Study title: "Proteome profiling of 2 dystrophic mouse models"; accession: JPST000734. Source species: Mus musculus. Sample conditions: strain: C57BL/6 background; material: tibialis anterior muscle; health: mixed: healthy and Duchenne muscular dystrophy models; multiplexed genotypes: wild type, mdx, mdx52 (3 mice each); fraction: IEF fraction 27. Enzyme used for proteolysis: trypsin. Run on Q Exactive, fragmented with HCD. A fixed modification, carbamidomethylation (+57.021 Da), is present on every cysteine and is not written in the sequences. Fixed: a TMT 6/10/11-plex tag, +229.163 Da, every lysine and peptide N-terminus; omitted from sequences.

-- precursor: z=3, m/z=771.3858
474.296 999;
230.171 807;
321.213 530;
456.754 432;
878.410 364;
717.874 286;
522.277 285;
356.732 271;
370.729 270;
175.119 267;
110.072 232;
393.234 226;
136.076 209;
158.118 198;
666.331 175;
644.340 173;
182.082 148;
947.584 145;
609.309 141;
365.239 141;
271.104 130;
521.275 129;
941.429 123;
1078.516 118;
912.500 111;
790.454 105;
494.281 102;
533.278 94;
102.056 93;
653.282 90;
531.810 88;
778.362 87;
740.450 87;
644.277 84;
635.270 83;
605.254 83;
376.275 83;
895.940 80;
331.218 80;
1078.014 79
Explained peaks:
  175.119 y1
  947.584 y7
  474.296 y7 2+
  531.810 y8 2+
  717.874 y12 2+
  895.940 y16 2+
  393.234 b1
  522.277 b2
  609.309 b3
  666.331 b4
  878.410 b6
  365.239 a1
  494.281 a2
  102.056 Imm-E
  136.076 Imm-Y
  230.171 whole tag
Putative peptide: YESGPDGGEEDGTGSLKR
How sure: strong
Calculated monoisotopic mass: 2311.1334 Da
Share of listed intensity explained: 54%
Cleavages seen: 8 of 17
From protein: Kinesin light chain (Klc1, Q7M6Z9)
Protein positions: 531-548
Protein's organism: Mus musculus
Precursor neutral mass: 2311.136 Da
Order not shown by the fragments: P5-D6, G7-E10, G12-K17